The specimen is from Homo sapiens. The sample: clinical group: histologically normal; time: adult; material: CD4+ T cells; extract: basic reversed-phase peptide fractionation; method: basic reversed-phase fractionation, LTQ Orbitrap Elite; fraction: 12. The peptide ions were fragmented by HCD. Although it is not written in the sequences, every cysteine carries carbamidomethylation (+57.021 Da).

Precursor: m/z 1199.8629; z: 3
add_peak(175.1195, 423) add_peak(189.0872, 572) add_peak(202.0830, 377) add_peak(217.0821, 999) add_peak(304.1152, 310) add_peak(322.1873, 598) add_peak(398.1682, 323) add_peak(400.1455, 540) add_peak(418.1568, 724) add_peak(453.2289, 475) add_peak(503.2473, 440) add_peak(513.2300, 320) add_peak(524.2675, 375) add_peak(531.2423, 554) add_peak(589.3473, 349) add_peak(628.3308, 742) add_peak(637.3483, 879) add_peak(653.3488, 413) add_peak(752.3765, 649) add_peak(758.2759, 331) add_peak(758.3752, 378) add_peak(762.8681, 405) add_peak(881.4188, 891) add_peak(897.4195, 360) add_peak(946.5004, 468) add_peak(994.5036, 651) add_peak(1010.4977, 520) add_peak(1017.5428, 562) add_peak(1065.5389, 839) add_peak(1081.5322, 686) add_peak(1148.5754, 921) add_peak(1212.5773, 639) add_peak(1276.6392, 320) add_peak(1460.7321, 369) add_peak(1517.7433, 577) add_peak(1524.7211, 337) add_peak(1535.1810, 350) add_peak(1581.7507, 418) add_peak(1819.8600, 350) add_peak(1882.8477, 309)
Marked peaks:
| m/z | ion |
|---|---|
| 175.1195 | y(1) +R |
| 322.1873 | y(2) +F |
| 453.2289 | y(3) +M |
| 524.2675 | y(4) +A |
| 637.3483 | y(5) +L |
| 752.3765 | y(6) +D |
| 881.4188 | y(7) +E |
| 994.5036 | y(8) +L |
| 1065.5389 | y(9) +A |
| 1212.5773 | y(10) +M[+15.9949] |
| 1524.7211 | y(13) +PSQ |
| 762.8681 | y(13)^2+ |
| 1581.7507 | y(14) +G |
| 1882.8477 | y(17) +GED |
| 217.0821 | b(2) +SE |
| 304.1152 | b(3) +S |
| 418.1568 | b(4) +N |
| 531.2423 | b(5) +I |
| 758.3752 | b(7) +NL |
| 1148.5754 | y(10)-CH4SO |
| 1276.6392 | y(11)-CH4SO |
| 1460.7321 | y(13)-CH4SO |
| 1517.7433 | y(14)-CH4SO |
| 400.1455 | b(4)-H2O |
| 513.2300 | b(5)-H2O |
| 189.0872 | a(2) |
| 503.2473 | a(5) |
| 202.0830 | int SN |
Candidate: SESNINLCGSHCGVSIGEDGPSQM[+15.9949]ALEDLAMFR - 0.99
Modified residues: oxidation on M24 | Calculated monoisotopic mass: 3596.5640 Da | Share of listed intensity explained: 74% | Bonds covered: 18 of 32 | Taxon: Homo sapiens | Neutral mass: 3596.567 Da | Residues whose order the peaks leave open: S1-E2, N6-L7, C8-I16, G17-D19, P21-Q23